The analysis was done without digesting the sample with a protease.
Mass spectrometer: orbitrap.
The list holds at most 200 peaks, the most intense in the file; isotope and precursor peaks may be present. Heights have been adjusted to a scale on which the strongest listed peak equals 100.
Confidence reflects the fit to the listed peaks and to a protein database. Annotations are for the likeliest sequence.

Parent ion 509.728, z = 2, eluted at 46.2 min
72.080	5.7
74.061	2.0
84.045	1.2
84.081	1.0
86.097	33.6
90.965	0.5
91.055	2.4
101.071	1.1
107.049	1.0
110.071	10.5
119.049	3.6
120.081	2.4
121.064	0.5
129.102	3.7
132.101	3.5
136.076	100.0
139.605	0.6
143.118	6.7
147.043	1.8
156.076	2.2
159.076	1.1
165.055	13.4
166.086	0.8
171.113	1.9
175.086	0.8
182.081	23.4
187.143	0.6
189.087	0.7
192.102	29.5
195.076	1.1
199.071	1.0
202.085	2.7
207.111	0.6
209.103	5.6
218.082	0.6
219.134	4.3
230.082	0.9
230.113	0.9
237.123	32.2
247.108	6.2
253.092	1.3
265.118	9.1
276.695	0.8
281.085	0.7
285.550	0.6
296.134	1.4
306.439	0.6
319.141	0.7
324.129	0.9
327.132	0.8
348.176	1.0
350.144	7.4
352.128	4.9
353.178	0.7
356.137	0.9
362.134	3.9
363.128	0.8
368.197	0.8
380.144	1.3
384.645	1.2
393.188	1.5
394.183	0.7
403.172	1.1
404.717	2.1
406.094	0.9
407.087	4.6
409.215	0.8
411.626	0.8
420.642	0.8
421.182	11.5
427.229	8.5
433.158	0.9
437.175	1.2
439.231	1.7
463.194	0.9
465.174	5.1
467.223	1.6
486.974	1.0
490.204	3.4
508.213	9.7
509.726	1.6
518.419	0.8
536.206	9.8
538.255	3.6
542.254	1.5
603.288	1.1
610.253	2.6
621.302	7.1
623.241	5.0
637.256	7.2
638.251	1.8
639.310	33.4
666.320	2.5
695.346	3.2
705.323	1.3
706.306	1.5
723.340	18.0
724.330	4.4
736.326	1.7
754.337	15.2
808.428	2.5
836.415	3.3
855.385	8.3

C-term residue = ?
L/I, that is, leucine or isoleucine.

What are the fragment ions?
- 132.101: y(1)
- 219.134: y(2)
- 427.229: y(4)
- 542.254: y(5)
- 639.310: y(6)
- 754.337: y(7)
- 855.385: y(8)
- 265.118: b(2)
- 380.144: b(3)
- 621.302: y(6)-H2O
- 736.326: y(7)-H2O
- 247.108: b(2)-H2O
- 362.134: b(3)-H2O
- 356.137: b(6)-H2O^2+
- 237.123: a(2)
- 509.726: parent^2+
- 159.076: internal-AS
- 209.103: internal-HA
- 253.092: internal-DH
- 296.134: internal-HAS
- 324.129: internal-DHA
- 350.144: internal-PDH
- 421.182: internal-PDHA
- 465.174: internal-DPDH
- 508.213: internal-PDHAS
- 74.061: imm. T
- 86.097: imm. L/I
- 110.071: imm. H
- 136.076: imm. Y

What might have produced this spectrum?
{"YTDPDHASL": "very high, 99%"}

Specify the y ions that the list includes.
y1, y2, y4, y5, y6, y7 and y8.

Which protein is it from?
Presequence protease, mitochondrial (PITRM1, Q5JRX3), residues 875 to 883.